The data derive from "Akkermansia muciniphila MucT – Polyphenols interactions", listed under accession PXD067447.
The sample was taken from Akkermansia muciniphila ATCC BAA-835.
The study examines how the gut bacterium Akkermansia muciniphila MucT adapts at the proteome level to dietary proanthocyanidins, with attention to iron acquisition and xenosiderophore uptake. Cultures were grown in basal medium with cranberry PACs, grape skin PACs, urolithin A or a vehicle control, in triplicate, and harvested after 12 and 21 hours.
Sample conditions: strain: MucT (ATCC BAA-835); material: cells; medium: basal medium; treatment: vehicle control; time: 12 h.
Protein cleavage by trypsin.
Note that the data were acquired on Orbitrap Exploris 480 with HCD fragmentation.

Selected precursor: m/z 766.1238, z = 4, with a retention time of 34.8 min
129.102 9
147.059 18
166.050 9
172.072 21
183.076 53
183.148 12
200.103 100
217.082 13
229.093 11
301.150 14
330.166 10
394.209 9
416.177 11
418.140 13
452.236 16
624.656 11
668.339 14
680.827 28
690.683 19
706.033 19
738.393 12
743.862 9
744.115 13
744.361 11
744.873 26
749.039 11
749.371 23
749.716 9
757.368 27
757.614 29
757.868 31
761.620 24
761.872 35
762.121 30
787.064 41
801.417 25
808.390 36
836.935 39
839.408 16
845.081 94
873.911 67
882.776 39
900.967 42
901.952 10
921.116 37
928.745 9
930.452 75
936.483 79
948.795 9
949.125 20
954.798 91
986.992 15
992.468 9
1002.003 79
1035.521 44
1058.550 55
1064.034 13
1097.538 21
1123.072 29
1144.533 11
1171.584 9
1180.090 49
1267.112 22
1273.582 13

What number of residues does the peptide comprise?
A total of 27 residues.

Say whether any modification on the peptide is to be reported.
Yes, report propionamide on C6.

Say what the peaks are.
[(200.103, "b2"), (845.081, "y22(3+)"), (954.798, "y25(3+)"), (936.483, "y17(2+)"), (1002.003, "y18(2+)"), (1058.550, "y19(2+)"), (183.076, "b2-NH3"), (1180.090, "y21(2+)"), (900.967, "y16(2+)"), (787.064, "y21(3+)"), (836.935, "y15(2+)"), (882.776, "y23(3+)"), (921.116, "y24(3+)"), (761.872, "prec-NH3(4+)"), (762.121, "prec-NH3(4+) 13C"), (1123.072, "y20(2+)"), (680.827, "y12(2+)"), (744.873, "y13(2+)"), (801.417, "y14(2+)"), (761.620, "prec-H2O(4+)"), (749.371, "y20(3+) 13C"), (1267.112, "y22(2+)"), (706.033, "y19(3+)"), (452.236, "y8(2+)"), (301.150, "b3"), (668.339, "y18(3+)"), (418.140, "C[Propionamide]NE internal"), (217.082, "TD internal"), (416.177, "b4"), (1144.533, "y10-NH3"), (624.656, "y17(3+)"), (749.039, "y20(3+)"), (330.166, "TDL internal"), (1171.584, "y21-NH3(2+)")]

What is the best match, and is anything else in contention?
AQTDLC[Propionamide]NELMAQALKAQEEGRTEEVGR
Match confidence: strong

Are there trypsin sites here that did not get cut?
2 skipped, after K15 and R21.

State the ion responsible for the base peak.
The peak at m/z 200.103 is b2: the first 2 residues (AQ), charge 1+.